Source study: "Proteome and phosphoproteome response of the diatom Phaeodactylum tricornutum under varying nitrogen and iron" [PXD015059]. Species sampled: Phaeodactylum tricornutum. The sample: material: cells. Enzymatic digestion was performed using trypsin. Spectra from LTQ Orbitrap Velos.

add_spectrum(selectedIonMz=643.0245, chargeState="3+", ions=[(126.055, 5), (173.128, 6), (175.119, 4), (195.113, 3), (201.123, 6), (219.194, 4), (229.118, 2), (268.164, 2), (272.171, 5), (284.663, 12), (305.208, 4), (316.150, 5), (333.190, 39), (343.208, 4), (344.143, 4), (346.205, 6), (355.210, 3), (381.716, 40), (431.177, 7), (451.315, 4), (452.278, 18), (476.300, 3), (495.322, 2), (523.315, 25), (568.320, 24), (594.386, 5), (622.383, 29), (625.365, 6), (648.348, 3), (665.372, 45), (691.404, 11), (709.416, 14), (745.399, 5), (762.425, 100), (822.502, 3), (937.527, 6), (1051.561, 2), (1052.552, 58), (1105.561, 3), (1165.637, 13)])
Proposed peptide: [+304.2054]-FAVSLDDLPPPQAPR
Posterior probability: 0.99
Precursor error: -0.0 ppm
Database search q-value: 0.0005
Precursor neutral mass: 1926.052 Da
Marked peaks: 173.128 (int(SL-CO)) | 175.119 (y1) | 195.113 (int(PP)) | 201.123 (int(SL)) | 229.118 (int(LD)) | 272.171 (y2) | 284.663 (y5++) | 316.150 (int(SLD)) | 333.190 (y6++) | 343.208 (y3) | 344.143 (int(LDD)) | 381.716 (y7++) | 431.177 (int(SLDD)) | 452.278 (b1) | 495.322 (a2) | 523.315 (b2) | 568.320 (y5) | 594.386 (a3) | 622.383 (b3) | 648.348 (y6-NH3) | 665.372 (y6) | 691.404 (b4-H2O) | 709.416 (b4) | 745.399 (y7-NH3) | 762.425 (y7) | 822.502 (b5) | 937.527 (b6) | 1052.552 (b7) | 1105.561 (y10) | 1165.637 (b8)